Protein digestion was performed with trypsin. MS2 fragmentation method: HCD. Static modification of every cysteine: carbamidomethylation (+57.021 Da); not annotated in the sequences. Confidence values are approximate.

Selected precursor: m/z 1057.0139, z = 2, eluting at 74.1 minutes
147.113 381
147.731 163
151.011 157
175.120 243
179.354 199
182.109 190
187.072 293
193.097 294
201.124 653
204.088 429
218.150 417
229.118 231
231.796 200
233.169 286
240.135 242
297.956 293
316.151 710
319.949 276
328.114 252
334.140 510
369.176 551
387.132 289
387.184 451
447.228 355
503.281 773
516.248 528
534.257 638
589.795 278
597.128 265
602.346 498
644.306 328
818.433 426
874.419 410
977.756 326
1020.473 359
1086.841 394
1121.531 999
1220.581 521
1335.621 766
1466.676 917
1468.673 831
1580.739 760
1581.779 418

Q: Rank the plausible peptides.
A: SLDAFLMDVTSDESVGEVAK
Confidence: probable, 90%
Runners-up: none close

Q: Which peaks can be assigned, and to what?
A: 1121.531: y11 | 1466.676: y14 | 503.281: y5 | 1335.621: y13 | 316.151: b3 | 201.124: b2 | 534.257: b5 | 369.176: b4-H2O | 516.248: b5-H2O | 1220.581: y12 | 334.140: int(DAF) | 602.346: y6 | 387.184: b4 | 818.433: y8 | 218.150: y2 | 147.113: y1 | 1020.473: y10 | 187.072: int(DA) | 229.118: int(LD)

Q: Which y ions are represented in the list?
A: y1, y2, y5, y6, y8, y10, y11, y12, y13 and y14.

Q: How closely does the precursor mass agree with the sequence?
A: The calculated m/z comes out at 1057.0039, for an error of +9.5 ppm.